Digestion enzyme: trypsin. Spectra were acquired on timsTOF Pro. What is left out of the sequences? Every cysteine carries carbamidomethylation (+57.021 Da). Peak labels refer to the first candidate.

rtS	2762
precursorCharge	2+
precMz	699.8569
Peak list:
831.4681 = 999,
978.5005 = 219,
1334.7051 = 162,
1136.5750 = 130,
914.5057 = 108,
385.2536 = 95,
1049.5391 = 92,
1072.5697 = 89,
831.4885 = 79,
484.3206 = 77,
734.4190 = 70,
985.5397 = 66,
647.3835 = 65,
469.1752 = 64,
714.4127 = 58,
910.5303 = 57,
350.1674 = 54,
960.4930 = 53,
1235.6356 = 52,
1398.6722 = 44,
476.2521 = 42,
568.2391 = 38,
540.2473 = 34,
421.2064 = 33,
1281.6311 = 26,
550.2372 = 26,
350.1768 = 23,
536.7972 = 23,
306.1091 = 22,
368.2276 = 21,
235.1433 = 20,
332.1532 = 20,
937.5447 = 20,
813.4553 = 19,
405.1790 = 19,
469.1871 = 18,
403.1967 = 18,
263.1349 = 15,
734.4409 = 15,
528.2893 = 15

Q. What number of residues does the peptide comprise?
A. Length: 12 residues.

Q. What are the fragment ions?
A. y3 = 385.2536, y4 = 484.3206, y5 = 647.3835, y6 = 734.4190, y7 = 831.4681, y8 = 978.5005, y9 = 1049.5391, y10 = 1136.5750, b2 = 263.1349, b3 = 350.1674, b4 = 421.2064, b5 = 568.2391, y3-17 = 368.2276, y7-18 = 813.4553, y8-64 = 914.5057, y8-18 = 960.4930, y9-64 = 985.5397, y10-64 = 1072.5697, y11-64 = 1235.6356, y11-18 = 1281.6311, b4-18 = 403.1967, a2 = 235.1433, a5 = 540.2473, internal SAM(+15.99) = 306.1091, internal YSAM(+15.99) = 469.1752

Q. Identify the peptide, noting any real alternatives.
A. {"VYSAM(+15.99)PSYVPIR": "99%"}

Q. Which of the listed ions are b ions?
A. b2, b3, b4 and b5.

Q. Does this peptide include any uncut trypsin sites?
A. No site was missed.

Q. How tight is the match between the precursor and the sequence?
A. Expected m/z 699.8579; deviation -1.5 ppm.